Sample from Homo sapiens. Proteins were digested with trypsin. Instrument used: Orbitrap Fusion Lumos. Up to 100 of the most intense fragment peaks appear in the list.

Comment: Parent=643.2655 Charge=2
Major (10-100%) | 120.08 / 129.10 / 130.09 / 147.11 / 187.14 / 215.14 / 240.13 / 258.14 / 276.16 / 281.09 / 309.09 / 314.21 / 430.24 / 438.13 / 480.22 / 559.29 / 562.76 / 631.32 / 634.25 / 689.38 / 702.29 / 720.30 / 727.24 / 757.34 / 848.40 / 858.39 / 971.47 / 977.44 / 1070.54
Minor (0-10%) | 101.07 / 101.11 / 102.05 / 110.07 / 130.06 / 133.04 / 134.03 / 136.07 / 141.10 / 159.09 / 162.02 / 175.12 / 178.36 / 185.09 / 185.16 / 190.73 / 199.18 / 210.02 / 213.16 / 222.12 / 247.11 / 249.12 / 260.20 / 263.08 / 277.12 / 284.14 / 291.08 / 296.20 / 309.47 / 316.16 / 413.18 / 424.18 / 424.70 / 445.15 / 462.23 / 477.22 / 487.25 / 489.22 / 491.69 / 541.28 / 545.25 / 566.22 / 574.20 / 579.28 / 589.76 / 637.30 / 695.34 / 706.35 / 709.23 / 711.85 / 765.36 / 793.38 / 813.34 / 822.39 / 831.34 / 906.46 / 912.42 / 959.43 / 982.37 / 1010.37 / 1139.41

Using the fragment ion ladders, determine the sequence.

With m/z 643.2655 and charge 2+, the precursor has a neutral mass of 1284.516 Da.

The y series is read from the C-terminus and starts from water plus a proton (19.018):
y1 147.11: +128.09 = K
y2 276.16: +129.05 = E
y3 462.23: +186.07 = W
y4 559.29: +97.06 = P
y5 720.30: +161.01 = C(+58.01)
y6 848.40: +128.10 = K
y7 977.44: +129.04 = E
Final y -> MH+: 308.08 = a gap (could be C(+58.01) + F, in either order)

b ladder from the N-terminus, baseline proton = 1.007:
b2 309.09: +308.08 = a gap (could be C(+58.01) + F, in either order)
b3 438.13: +129.04 = E
b5 727.24: +289.11 = a gap (could be C(+58.01) + K, in either order)
b7 1010.37: +283.13 = a gap (could be P + W, in either order)
b8 1139.41: +129.04 = E
From the final b ion to the whole peptide (MH+ minus water): 128.10 = K

Result: {308.08}EKC[Carboxymethyl]PWEK, incomplete where a mass is shown.

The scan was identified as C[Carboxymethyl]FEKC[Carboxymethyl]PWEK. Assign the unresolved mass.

C[Carboxymethyl]F weighs 308.083, for the gap of 308.08.
Whole peptide: calculated 1284.515 Da, measured 1284.516.

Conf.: 99%
Annotation:
m/z 281.09: a2
m/z 977.44: y7
m/z 848.40: y6
m/z 720.30: y5
m/z 147.11: y1
m/z 559.29: y4
m/z 129.10: y1-H2O
m/z 309.09: b2
m/z 634.25: precursor-H2O++
m/z 258.14: y2-H2O
m/z 130.09: y1-NH3
m/z 727.24: b5
m/z 276.16: y2
m/z 562.76: y8++
m/z 120.08: imm. F
m/z 438.13: b3
m/z 480.22: y7-H2O++
m/z 702.29: y5-H2O
m/z 959.43: y7-H2O
m/z 1139.41: b8
m/z 1010.37: b7
m/z 159.09: imm. W
m/z 102.05: imm. E
m/z 424.70: y6++
m/z 413.18: internal-PWE
m/z 462.23: y3
m/z 284.14: internal-PW
m/z 134.03: a1
m/z 541.28: y4-H2O
m/z 574.20: internal-C[Carboxymethyl]PWE
m/z 709.23: b5-H2O
m/z 249.12: internal-FE-CO
m/z 445.15: internal-C[Carboxymethyl]PW
m/z 277.12: internal-FE
m/z 291.08: b2-H2O
m/z 489.22: y7++
m/z 101.11: imm. K